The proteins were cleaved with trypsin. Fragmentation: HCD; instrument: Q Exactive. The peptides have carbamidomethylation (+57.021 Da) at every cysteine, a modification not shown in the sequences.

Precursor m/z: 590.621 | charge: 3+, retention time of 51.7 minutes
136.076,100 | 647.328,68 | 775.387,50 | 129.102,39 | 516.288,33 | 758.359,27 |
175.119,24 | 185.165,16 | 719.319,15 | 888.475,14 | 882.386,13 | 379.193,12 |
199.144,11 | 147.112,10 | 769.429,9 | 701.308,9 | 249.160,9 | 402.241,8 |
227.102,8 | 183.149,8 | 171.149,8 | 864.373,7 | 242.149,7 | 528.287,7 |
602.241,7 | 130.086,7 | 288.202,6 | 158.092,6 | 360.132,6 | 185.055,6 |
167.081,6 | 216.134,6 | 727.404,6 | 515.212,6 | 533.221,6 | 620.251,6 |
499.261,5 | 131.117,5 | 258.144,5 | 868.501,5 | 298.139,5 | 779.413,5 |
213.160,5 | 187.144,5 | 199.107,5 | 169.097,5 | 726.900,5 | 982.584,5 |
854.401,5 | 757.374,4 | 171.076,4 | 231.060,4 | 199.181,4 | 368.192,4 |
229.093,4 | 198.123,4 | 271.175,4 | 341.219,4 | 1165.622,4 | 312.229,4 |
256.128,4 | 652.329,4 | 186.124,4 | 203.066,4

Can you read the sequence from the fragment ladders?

The 3+ precursor at m/z 590.621 corresponds to a neutral mass of 1768.841 Da.

y ions read from the C-terminal end; the starting point is water plus a proton (19.018):
y1 175.119: +156.101 = R
y2 288.202: +113.083 = L/I
y3 402.241: +114.039 = N
y4 516.288: +114.047 = N
y5 647.328: +131.040 = M
y6 775.387: +128.059 = Q
y7 888.475: +113.088 = L/I
MH+ minus the last y ion: 881.37 = a gap, not read here

b series, N-terminal end first, starting from the mass of a proton (1.007):
b2 231.060: +230.053 = tentatively D + D
b 533.221: +302.161 = a gap, not read here
b 620.251: +87.030 = S
b 719.319: +99.068 = V
b 882.386: +163.067 = Y

From these steps alone: [230.053][302.161]SVYLQMNNLR. L stands for leucine or isoleucine, which have the same mass.

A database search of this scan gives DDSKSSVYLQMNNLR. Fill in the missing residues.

DD weighs 230.054, for the gap of 230.053.
SKS weighs 302.159, for the gap of 302.161.
The peptide's calculated mass is 1768.841 Da.

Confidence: very high
Peak annotations: 136.076 [imm. Y]; 158.092 [y1-NH3]; 175.119 [y1]; 198.123 [int(SK-H2O)]; 203.066 [a2]; 216.134 [int(SK)]; 229.093 [int(NN)]; 231.060 [b2]; 242.149 [int(LQ)]; 271.175 [y2-NH3]; 288.202 [y2]; 360.132 [int(MNN)]; 402.241 [y3]; 499.261 [y4-NH3]; 515.212 [b5-H2O]; 516.288 [y4]; 533.221 [b5]; 602.241 [b6-H2O]; 620.251 [b6]; 647.328 [y5]; 701.308 [b7-H2O]; 719.319 [b7]; 758.359 [y6-NH3]; 775.387 [y6]; 864.373 [b8-H2O]; 882.386 [b8]; 888.475 [y7]